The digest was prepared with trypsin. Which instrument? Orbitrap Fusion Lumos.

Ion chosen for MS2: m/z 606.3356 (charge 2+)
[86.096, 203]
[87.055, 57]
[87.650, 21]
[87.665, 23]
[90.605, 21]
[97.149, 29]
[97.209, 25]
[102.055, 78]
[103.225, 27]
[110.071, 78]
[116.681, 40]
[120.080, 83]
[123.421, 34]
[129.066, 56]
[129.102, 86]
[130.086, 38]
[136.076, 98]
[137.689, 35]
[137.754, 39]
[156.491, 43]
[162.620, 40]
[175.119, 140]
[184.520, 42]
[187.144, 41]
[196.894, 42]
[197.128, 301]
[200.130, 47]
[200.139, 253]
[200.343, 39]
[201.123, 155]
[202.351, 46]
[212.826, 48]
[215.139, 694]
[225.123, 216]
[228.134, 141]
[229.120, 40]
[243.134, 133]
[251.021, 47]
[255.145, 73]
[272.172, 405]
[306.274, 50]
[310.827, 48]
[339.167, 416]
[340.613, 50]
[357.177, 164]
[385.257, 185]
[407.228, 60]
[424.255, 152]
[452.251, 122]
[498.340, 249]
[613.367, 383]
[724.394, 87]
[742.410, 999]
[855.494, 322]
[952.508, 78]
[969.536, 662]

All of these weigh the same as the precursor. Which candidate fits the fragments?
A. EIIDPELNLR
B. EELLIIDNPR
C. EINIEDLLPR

Answer: C

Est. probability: 99%
Marked peaks:
mz,ion
175.119,y1
272.172,y2
385.257,y3
498.340,y4
613.367,y5
742.410,y6
855.494,y7
969.536,y8
243.134,b2
357.177,b3
255.145,y2-NH3
724.394,y6-H2O
952.508,y8-NH3
225.123,b2-H2O
339.167,b3-H2O
452.251,b4-H2O
102.055,a1
215.139,a2
200.139,int. IN-CO
201.123,int. DL-CO
228.134,int. IN
229.120,int. DL
86.096,imm(L/I)
87.055,imm(N)